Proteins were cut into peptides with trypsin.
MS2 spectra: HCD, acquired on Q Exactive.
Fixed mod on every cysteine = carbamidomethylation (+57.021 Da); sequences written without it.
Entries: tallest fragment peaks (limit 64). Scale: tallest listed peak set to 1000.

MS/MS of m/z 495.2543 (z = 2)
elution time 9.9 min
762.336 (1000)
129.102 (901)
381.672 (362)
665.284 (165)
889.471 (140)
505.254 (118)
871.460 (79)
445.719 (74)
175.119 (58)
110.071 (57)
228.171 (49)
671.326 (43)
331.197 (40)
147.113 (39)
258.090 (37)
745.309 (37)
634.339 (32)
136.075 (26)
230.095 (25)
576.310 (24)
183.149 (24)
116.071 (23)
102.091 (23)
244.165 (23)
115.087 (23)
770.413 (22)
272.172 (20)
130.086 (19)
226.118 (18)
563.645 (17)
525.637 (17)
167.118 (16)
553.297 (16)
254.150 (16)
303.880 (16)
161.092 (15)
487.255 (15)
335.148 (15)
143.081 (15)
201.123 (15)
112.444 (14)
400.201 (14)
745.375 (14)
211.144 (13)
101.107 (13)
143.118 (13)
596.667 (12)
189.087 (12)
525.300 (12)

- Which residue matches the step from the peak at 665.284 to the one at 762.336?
  Taking the difference yields 97.052, in agreement with proline (P), residue mass 97.053.

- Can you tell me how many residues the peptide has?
  8 residues in total.

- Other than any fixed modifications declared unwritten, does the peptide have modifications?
  No, there is none to report.

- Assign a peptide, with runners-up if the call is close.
  * VKPCGICR (99%)

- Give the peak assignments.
  y6 762.336
y6^2 381.672
y5 665.284
y4 505.254
y7^2 445.719
y1 175.119
b2 228.171
int PC 258.090
y6-17 745.309
int PC-28 230.095
y2 335.148
b2-17 211.144
immonium K 101.107

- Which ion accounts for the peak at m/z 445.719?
  mz=445.719; ion=y7^2; description=the last 7 residues (KPCGICR), charge 2+

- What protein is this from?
  Tensin-1 (TNS1, Q9HBL0), residues 31 to 38.

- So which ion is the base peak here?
  The annotation at m/z 762.336 is y6, which stands for the last 6 residues (PCGICR), charge 1+.

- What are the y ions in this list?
  y1, y2, y4, y5, y6 and y7.